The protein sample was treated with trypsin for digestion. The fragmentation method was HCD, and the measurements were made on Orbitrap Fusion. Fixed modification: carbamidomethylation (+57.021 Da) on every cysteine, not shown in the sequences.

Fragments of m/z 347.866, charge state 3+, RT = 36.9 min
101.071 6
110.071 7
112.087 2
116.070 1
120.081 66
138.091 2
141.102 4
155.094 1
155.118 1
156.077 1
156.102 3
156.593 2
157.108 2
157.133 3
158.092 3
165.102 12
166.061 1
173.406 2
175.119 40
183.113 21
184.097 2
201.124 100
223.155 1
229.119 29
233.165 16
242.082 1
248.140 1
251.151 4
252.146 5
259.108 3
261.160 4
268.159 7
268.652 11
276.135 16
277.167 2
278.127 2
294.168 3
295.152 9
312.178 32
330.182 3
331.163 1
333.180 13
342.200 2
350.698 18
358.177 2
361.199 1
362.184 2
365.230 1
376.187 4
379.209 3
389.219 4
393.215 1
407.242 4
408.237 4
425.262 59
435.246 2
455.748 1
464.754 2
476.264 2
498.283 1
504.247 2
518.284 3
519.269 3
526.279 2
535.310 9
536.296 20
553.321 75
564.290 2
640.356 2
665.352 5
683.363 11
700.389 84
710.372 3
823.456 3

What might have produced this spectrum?
LDLFQLHR
Conf.: 0.99

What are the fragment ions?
[(101.071, "immonium Q"), (110.071, "immonium H"), (112.087, "immonium R-NH3"), (120.081, "immonium F"), (156.593, "y2++"), (157.108, "y1-H2O"), (158.092, "y1-NH3"), (175.119, "y1"), (201.124, "a2"), (223.155, "LH-CO internal"), (229.119, "b2"), (233.165, "LF-CO internal"), (248.140, "FQ-CO internal"), (251.151, "LH internal"), (261.160, "LF internal"), (268.652, "y4-NH3++"), (276.135, "FQ internal"), (277.167, "y4++"), (294.168, "y2-H2O"), (295.152, "y2-NH3"), (312.178, "y2"), (342.200, "b3"), (350.698, "y5++"), (376.187, "DLF internal"), (379.209, "QLH internal"), (389.219, "LFQ internal"), (407.242, "y6++"), (408.237, "y3-NH3"), (425.262, "y3"), (455.748, "y7-H2O++"), (464.754, "y7++"), (504.247, "DLFQ internal"), (526.279, "FQLH internal"), (535.310, "y4-H2O"), (536.296, "y4-NH3"), (553.321, "y4"), (683.363, "y5-NH3"), (700.389, "y5")]

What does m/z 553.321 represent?
The ion observed at m/z 553.321 is y4. It represents the last 4 residues (QLHR), charge 1+.

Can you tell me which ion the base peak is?
m/z 201.124 is labelled a2, which refers to the first 2 residues (LD), charge 1+, minus CO.

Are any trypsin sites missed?
No missed sites.

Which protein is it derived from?
Putative oxidoreductase YdbC (ydbC1, A0A0D8FVS5), residues 124 to 131.